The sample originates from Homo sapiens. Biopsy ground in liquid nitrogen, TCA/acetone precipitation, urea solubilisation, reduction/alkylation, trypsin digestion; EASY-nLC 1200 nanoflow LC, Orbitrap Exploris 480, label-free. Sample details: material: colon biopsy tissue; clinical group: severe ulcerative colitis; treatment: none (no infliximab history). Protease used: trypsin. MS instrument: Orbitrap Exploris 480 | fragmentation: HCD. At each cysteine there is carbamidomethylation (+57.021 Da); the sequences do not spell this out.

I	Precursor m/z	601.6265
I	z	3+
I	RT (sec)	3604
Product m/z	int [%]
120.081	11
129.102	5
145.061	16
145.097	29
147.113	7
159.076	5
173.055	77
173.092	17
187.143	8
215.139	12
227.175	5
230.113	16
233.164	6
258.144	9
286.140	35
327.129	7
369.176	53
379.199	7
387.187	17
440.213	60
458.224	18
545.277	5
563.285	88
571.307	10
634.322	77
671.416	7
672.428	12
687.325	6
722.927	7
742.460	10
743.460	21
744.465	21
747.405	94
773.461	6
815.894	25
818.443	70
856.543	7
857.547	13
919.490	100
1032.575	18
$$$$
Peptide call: no confident match
Measured neutral mass: 1801.858 Da